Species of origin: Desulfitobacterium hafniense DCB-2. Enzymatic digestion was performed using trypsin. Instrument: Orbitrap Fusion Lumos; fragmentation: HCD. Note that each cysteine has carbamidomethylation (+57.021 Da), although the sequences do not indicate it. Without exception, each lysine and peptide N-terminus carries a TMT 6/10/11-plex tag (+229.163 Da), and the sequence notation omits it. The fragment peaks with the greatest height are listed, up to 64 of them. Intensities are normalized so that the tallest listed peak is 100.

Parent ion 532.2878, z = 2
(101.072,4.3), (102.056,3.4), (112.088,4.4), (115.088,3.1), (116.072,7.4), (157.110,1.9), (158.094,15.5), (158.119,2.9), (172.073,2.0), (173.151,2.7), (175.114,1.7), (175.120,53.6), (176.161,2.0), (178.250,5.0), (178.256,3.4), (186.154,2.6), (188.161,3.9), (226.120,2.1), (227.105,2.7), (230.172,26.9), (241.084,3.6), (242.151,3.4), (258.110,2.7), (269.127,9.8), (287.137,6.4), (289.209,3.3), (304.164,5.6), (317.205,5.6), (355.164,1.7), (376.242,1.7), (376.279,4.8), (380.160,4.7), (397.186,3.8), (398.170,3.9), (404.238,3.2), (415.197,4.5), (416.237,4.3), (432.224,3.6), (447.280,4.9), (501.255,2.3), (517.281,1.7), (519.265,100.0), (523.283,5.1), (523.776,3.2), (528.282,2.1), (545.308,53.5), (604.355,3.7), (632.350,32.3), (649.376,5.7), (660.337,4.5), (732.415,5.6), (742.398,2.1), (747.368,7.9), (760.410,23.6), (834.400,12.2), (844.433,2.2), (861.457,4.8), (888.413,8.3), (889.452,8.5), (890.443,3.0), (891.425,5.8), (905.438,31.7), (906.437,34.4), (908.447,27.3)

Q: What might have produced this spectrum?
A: SSDLQER, probability 99%

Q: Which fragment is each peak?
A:
mz,ion
101.072,Imm-Q
102.056,Imm-E
112.088,Imm-R-NH3
157.110,y1-H2O
158.094,y1-NH3
175.120,y1
230.172,intact tag
242.151,int(LQ)
258.110,int(QE)
287.137,y2-NH3
289.209,a1
304.164,y2
317.205,b1
376.242,a2
404.238,b2
415.197,y3-NH3
432.224,y3
501.255,b3-H2O
519.265,b3
523.283,prec-H2O++
523.776,prec-NH3++
528.282,y4-NH3
545.308,y4
604.355,a4
632.350,b4
660.337,y5
732.415,a5
742.398,b5-H2O
747.368,y6
760.410,b5
861.457,a6
889.452,b6

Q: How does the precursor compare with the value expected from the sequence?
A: theoretical_mz=532.2827; error=+9.6 ppm.

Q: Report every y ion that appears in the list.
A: y1, y2, y3, y4, y5 and y6.